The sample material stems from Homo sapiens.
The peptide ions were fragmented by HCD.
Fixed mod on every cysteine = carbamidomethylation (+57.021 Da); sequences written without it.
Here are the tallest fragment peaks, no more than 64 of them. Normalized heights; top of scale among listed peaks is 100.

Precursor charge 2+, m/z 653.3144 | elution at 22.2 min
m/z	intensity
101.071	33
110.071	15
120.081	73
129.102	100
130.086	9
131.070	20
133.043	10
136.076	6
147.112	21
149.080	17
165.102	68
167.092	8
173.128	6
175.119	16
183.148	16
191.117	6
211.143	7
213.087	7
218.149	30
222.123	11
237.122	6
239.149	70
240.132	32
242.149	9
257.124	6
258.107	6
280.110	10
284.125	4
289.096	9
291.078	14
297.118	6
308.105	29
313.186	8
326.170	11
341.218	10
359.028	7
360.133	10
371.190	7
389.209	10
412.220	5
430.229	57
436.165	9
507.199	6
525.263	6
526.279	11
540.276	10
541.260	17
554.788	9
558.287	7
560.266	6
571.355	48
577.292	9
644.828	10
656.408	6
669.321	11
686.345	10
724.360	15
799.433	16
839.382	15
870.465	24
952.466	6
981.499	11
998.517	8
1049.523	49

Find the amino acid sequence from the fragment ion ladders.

The precursor ion (m/z 653.3144, charge 2+) has a neutral mass of 1304.614 Da.

y ions in order from the C-terminus, measured from water plus a proton (19.018):
y1 147.112: +128.094 = K
y2 218.149: +71.037 = A
y4 430.229: +212.080 = a gap (could be D + P, in either order)
y5 558.287: +128.058 = Q
y6 686.345: +128.058 = Q
y7 799.433: +113.088 = L/I
y8 870.465: +71.032 = A
y9 998.517: +128.052 = Q
Last y ion to whole peptide (MH+): 307.10 = a gap (could be C(+57.02) + F, in either order)

Take a proton (1.007) as the start and read the b series from the N-terminus:
b2 308.105: +307.098 = a gap (could be C(+57.02) + F, in either order)
b3 436.165: +128.060 = Q
b4 507.199: +71.034 = A

So far the sequence reads {307.098}QALQQ{212.080}AK, with masses in place of the unread parts. L stands for leucine or isoleucine, which have the same mass.

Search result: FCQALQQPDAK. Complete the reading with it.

307.098 Da is FC(cam), whose residues add up to 307.099.
212.080 Da is PD, whose residues add up to 212.080.
Whole peptide: calculated 1304.618 Da, measured 1304.614.

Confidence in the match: 0.99
Ion assignments: 101.07 is Imm-Q | 120.08 is Imm-F | 129.10 is y1-H2O | 130.09 is y1-NH3 | 133.04 is Imm-C(cam) | 147.11 is y1 | 218.15 is y2 | 280.11 is a2 | 284.13 is int. PDA | 308.11 is b2 | 313.19 is int. QAL | 360.13 is int. CQA | 412.22 is y4-H2O | 430.23 is y4 | 436.17 is b3 | 507.20 is b4 | 540.28 is y5-H2O | 541.26 is y5-NH3 | 558.29 is y5 | 669.32 is y6-NH3 | 686.35 is y6 | 799.43 is y7 | 870.47 is y8 | 981.50 is y9-NH3 | 998.52 is y9
Further peaks fit a co-eluting peptide: QKPLDFSTNQK, charge 2, m/z 653.34; its peaks: 577.29 is y5 | 724.36 is y6 | 839.38 is y7 | 952.47 is y8 | 1049.52 is y9